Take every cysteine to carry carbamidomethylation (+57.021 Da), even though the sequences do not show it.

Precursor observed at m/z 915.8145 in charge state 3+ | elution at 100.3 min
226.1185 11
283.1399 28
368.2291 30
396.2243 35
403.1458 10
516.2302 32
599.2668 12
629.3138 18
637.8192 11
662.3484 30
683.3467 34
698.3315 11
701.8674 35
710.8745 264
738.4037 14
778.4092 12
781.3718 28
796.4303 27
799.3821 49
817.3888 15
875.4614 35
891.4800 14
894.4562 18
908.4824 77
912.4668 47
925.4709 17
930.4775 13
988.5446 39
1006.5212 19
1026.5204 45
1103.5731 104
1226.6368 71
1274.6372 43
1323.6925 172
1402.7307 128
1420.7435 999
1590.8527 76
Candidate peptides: {"IADTN[+0.9840]ITSIPQGLPPSLTELHLDGNK": "very likely, 85%", "none of these": "long shot, 15%"}
PTMs: deamidation on N5
Error: -0.6 ppm
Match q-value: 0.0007
Protein match: Decorin (DCN, P07585)
Protein positions: 207-232
Protein's organism: Homo sapiens
Observed mass: 2744.422 Da
Order not fixed by the main ion series: I1-N5, T7-S8, P10-Q11, G12-L13, S16-L17, H21-K26
Assignments: y6 683.3467, y7 796.4303, y8 925.4709, y9 1026.5204, y11 1226.6368, y12 1323.6925, y12^2+ 662.3484, y13 1420.7435, y13^2+ 710.8745, y15 1590.8527, y17^2+ 908.4824, b5 516.2302, b6 629.3138, b8 817.3888, b9 930.4775, y13-H2O 1402.7307, y13-H2O^2+ 701.8674, b8-H2O 799.3821, b9-H2O 912.4668, internal-PQ 226.1185, internal-PQG 283.1399, internal-IPQG 396.2243, internal-ADTN[+0.9840] 403.1458

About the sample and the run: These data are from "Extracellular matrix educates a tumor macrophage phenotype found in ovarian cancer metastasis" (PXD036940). organism=Homo sapiens. The sample: clinical group: ovarian cancer metastasis; extract: ECM enrichment, urea solubilization, trypsin digest. Proteins were proteolysed with trypsin. The experiment used Q Exactive as its mass spectrometer.